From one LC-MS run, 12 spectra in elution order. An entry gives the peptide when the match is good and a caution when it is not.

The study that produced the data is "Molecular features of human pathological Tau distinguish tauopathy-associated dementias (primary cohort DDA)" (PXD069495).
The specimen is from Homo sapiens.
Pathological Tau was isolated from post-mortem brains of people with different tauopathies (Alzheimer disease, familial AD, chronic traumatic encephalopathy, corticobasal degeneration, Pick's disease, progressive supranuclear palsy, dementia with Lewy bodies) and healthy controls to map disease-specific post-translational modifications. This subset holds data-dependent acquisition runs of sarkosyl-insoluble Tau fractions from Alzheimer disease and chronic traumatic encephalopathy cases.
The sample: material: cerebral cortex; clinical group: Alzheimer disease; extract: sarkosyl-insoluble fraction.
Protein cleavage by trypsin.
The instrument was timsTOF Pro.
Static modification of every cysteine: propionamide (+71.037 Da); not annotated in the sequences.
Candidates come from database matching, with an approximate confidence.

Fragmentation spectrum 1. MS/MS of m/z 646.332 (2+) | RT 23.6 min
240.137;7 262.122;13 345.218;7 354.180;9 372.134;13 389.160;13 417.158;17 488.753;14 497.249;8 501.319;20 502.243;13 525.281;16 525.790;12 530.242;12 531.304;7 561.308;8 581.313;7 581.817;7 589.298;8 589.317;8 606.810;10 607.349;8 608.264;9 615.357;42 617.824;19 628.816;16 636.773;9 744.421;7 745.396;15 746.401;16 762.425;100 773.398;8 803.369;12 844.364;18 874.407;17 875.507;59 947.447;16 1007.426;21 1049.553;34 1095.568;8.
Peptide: GGGACLFNRPTK
Confidence: 0.99
Modified residues: only the fixed ones; Matched intensity: 61%; Backbone bonds with an ion: 8 of 11; Protein: Disintegrin and metalloproteinase domain-containing protein 23 (ADAM23, O75077); Measured neutral mass: 1290.649 Da
Fragment matches: y3 = 345.218, y4 = 501.319, y5 = 615.357, y6 = 762.425, y7 = 875.507, y8 = 1049.553, y8^2 = 525.281, y10^2 = 589.317, y11^2 = 617.824, b5 = 417.158, b6 = 530.242, b9 = 947.447, y6-H2O = 744.421, y6-NH3 = 745.396, a5 = 389.160, a6 = 502.243, int. LFNR = 531.304

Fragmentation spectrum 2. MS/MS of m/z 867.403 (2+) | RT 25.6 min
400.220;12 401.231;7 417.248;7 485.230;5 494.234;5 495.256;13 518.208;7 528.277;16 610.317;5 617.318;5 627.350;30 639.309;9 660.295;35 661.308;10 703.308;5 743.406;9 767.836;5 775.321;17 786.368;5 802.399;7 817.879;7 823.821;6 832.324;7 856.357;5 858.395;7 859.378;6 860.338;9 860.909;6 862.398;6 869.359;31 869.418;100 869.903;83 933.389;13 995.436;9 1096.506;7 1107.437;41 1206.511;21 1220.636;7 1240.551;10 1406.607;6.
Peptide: VTQAQVCGTDPESGDR
Confidence: 0.90
Modified residues: only the fixed ones; Matched intensity: 34%; Backbone bonds with an ion: 7 of 15; Protein: Syntaphilin (SNPH, O15079); Measured neutral mass: 1732.791 Da
Fragment matches: y6 = 660.295, y7 = 775.321, y9 = 933.389, y10 = 1107.437, y11 = 1206.511, y13^2 = 703.308, b4 = 400.220, b5 = 528.277, b6 = 627.350, b6-NH3 = 610.317, precursor-H2O^2 = 858.395

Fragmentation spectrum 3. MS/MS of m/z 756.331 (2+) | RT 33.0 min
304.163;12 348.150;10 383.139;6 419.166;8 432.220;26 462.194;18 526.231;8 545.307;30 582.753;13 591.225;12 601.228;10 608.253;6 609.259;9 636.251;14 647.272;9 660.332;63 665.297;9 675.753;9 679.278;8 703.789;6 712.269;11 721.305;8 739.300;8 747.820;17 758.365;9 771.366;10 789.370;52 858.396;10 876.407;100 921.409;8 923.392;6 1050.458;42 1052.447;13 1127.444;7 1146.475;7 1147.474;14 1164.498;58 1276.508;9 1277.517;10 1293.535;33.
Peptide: AFENCSEDLQER
Confidence: 0.99
Modified residues: only the fixed ones; Matched intensity: 79%; Backbone bonds with an ion: 9 of 11; Protein: Carbonyl reductase [NADPH] 3 (CBR3, O75828); Measured neutral mass: 1510.647 Da
Fragment matches: y2 = 304.163, y3 = 432.220, y4 = 545.307, y5 = 660.332, y6 = 789.370, y7 = 876.407, y8 = 1050.458, y9 = 1164.498, y9^2 = 582.753, y10 = 1293.535, y10^2 = 647.272, b3 = 348.150, b4 = 462.194, b5 = 636.251, y6-H2O = 771.366, y7-H2O = 858.396, y9-H2O = 1146.475, y9-NH3 = 1147.474, y10-NH3 = 1276.508, a5 = 608.253, precursor-NH3^2 = 747.820, y10-NH3+i = 1277.517

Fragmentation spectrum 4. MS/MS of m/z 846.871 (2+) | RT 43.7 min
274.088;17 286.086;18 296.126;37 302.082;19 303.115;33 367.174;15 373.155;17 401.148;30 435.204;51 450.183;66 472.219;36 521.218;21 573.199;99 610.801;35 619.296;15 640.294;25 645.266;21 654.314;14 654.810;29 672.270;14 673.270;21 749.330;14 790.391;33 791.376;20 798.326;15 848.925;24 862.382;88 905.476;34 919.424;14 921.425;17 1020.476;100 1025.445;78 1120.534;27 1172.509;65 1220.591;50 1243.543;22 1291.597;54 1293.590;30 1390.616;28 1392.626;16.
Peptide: CQFAFYGGESGYHR
Confidence: 0.90
Modified residues: only the fixed ones; Matched intensity: 32%; Backbone bonds with an ion: 6 of 13; Protein: Choline transporter-like protein 2 (SLC44A2, Q8IWA5); Measured neutral mass: 1691.727 Da
Fragment matches: y5 = 619.296, y8 = 862.382, y9 = 1025.445, y10 = 1172.509, y11 = 1243.543, y12 = 1390.616, b2 = 303.115, b3 = 450.183, b4 = 521.218, b2-NH3 = 286.086

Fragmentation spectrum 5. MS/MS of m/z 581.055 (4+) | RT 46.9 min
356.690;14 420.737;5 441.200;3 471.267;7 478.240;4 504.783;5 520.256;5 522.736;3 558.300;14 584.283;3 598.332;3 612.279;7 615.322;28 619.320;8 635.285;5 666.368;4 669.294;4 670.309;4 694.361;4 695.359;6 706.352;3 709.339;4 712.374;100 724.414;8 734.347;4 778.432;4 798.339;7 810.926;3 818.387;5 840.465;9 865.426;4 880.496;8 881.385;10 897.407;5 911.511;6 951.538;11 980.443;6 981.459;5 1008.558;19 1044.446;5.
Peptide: GLYDGPVHEVM(ox)VPAKPGSGAPAR
Confidence: 0.90
Modified residues: oxidation on M11; Matched intensity: 61%; Backbone bonds with an ion: 7 of 22; Protein: Dihydropyrimidinase-related protein 4 (DPYSL4, O14531); Measured neutral mass: 2320.191 Da
Fragment matches: y5 = 471.267, y6 = 558.300, y7 = 615.322, y8 = 712.374, y8^2 = 356.690, y9 = 840.465, y9^2 = 420.737, y10 = 911.511, y11 = 1008.558, y11^2 = 504.783, y8-H2O = 694.361, y13-NH3^2 = 619.320, int. PVHEVM(ox) = 709.339

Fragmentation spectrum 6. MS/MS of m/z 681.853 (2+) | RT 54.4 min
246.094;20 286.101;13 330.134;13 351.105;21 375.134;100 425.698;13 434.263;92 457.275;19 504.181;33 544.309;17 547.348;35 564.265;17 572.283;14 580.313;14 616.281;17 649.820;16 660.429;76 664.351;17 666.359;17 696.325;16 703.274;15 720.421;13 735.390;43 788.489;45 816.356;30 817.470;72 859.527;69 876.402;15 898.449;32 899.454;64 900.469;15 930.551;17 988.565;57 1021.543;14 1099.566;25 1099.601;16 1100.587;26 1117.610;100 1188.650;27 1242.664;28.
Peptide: CAEEAQLISSLK
Confidence: 0.99
Modified residues: only the fixed ones; Matched intensity: 57%; Backbone bonds with an ion: 8 of 11; Protein: Epidermal growth factor receptor substrate 15 (EPS15, P42566); Measured neutral mass: 1361.691 Da
Fragment matches: y4 = 434.263, y5 = 547.348, y6 = 660.429, y7 = 788.489, y8 = 859.527, y9 = 988.565, y10 = 1117.610, y11 = 1188.650, b2 = 246.094, b3 = 375.134, b4 = 504.181, b6 = 703.274, b7 = 816.356, y10-H2O = 1099.601, y10-NH3 = 1100.587

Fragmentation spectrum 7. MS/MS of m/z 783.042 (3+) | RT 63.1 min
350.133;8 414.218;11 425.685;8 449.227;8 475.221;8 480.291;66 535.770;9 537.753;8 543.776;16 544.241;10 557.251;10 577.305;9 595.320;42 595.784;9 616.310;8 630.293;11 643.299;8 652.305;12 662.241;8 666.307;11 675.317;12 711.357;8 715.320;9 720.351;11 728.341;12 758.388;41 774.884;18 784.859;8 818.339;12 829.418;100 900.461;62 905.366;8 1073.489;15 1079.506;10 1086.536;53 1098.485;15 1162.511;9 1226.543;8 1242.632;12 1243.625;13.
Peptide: TSPTQESCTVGVWAAYDPVHK
Confidence: 0.90
Modified residues: only the fixed ones; Matched intensity: 66%; Backbone bonds with an ion: 10 of 20; Protein: Zinc finger FYVE domain-containing protein 1 (ZFYVE1, Q9HBF4); Measured neutral mass: 2346.104 Da
Fragment matches: y4 = 480.291, y5 = 595.320, y6 = 758.388, y7 = 829.418, y8 = 900.461, y9 = 1086.536, y9^2 = 543.776, y11 = 1242.632, y19^3 = 720.351, b8 = 905.366, b11 = 1162.511, y5-H2O = 577.305, int. AYD = 350.133, int. GVWA = 414.218, int. YDPV = 475.221, y11+i = 1243.625

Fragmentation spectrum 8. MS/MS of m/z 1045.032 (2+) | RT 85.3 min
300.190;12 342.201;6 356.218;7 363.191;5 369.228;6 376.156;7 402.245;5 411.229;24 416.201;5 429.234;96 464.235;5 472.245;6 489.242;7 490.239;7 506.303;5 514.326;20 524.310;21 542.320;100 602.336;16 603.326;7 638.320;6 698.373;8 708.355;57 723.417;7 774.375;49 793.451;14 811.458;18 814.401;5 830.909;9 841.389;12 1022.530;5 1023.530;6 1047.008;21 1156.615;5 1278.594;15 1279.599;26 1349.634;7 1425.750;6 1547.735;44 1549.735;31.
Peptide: SVIEIPTAPMENVPFTESK
Confidence: 0.90
Modified residues: none; Matched intensity: 71%; Backbone bonds with an ion: 8 of 18; Protein: Ankyrin-2 (ANK2, Q01484); Measured neutral mass: 2088.049 Da
Fragment matches: y3 = 363.191, y4 = 464.235, y6 = 708.355, y11 = 1278.594, y12 = 1349.634, y14 = 1547.735, y14^2 = 774.375, y15^2 = 830.909, b3 = 300.190, b4 = 429.234, b5 = 542.320, b8 = 811.458, b4-H2O = 411.229, b5-H2O = 524.310, b8-H2O = 793.451, a5 = 514.326, int. VIE = 342.201, int. IEI = 356.218

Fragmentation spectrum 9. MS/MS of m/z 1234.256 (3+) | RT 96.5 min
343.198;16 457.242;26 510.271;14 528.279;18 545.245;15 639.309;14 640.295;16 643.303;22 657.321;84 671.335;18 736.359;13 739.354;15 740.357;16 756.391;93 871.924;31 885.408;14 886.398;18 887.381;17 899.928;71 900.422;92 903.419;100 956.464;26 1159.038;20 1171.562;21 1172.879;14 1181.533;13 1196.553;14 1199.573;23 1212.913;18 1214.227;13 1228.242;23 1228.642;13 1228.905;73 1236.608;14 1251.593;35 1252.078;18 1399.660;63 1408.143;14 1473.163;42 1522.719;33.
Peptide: IAGTNAEVM(ox)PAQWEFQIGPCEGISMGDHLWVAR
Confidence: 0.90
Modified residues: oxidation on M9; Matched intensity: 72%; Backbone bonds with an ion: 13 of 32; Protein: Glutamine synthetase (GLUL, P15104); Measured neutral mass: 3699.746 Da
Fragment matches: y10 = 1171.562, y12^2 = 671.335, y16^2 = 899.928, y17^2 = 956.464, y21^2 = 1251.593, y24^2 = 1399.660, y26^2 = 1522.719, y31^3 = 1172.879, y32^3 = 1196.553, b4 = 343.198, b5 = 457.242, b6 = 528.279, b7 = 657.321, b8 = 756.391, b9 = 903.419, b12 = 1199.573, b6-H2O = 510.271, b7-H2O = 639.309, b7-NH3 = 640.295, b8-NH3 = 739.354, b9-H2O = 885.408, b9-NH3 = 886.398, precursor-CH4SO^3 = 1212.913, precursor-H2O^3 = 1228.242, y16^2+i = 900.422

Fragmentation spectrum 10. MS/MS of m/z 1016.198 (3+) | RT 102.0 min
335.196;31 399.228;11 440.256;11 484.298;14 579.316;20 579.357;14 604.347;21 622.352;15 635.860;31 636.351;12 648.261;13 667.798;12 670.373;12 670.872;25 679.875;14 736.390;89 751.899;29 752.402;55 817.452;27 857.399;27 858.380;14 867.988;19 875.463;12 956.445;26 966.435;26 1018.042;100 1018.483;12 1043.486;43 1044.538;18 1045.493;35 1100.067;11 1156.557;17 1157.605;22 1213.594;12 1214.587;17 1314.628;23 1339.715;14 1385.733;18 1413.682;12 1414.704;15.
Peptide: VPEPEAIPPNILSYLVTGISVNCAYTSK
Confidence: 0.90
Modified residues: only the fixed ones; Matched intensity: 35%; Backbone bonds with an ion: 11 of 27; Protein: Plasma membrane calcium-transporting ATPase 1 (ATP2B1, P20020); Measured neutral mass: 3045.572 Da
Fragment matches: y3 = 335.196, y7 = 857.399, y8 = 956.445, y9 = 1043.486, y10 = 1156.557, y11 = 1213.594, y12 = 1314.628, y13 = 1413.682, b7 = 736.390, b10 = 1044.538, b11 = 1157.605, b13-H2O = 1339.715

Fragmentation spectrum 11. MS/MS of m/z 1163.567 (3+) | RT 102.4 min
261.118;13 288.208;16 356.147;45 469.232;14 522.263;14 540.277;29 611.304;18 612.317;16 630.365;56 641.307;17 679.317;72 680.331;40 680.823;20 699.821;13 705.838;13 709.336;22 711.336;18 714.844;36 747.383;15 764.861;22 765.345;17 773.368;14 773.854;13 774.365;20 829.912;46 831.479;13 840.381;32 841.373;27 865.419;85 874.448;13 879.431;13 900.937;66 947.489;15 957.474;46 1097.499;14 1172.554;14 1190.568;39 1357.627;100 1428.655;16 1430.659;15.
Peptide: IFVGNVDGADTTPEELAALFAPYGTVMSCAVMK
Confidence: 0.60
Not ruled out: something else (0.40)
Measured neutral mass: 3487.679 Da
Fragment matches: y6 = 709.336, y7 = 840.381, y10 = 1097.499, y12 = 1357.627, y12^2 = 679.317, y13 = 1428.655, y13^2 = 714.844, b6 = 630.365, b12 = 1190.568, y13-H2O^2 = 705.838, b12-H2O = 1172.554, int. PEE = 356.147, int. PEEL = 469.232, int. PEELAA = 611.304

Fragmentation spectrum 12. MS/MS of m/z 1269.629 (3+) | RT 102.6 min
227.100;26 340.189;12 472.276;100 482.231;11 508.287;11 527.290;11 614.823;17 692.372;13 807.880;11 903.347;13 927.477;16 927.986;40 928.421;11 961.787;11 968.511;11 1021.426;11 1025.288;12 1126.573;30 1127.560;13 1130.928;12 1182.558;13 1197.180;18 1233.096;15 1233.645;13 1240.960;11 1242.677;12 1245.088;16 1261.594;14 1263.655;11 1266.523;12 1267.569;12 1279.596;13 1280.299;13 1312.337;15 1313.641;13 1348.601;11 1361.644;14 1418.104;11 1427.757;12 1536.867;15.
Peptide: ELQQENIISFFEDNFVPEISVTTPSQNEVPEVK
Confidence: 0.60
Not ruled out: something else (0.40)
Measured neutral mass: 3805.865 Da
Fragment matches: y4 = 472.276, y10 = 1126.573, y17^2 = 927.477, b8 = 968.511, int. PEI = 340.189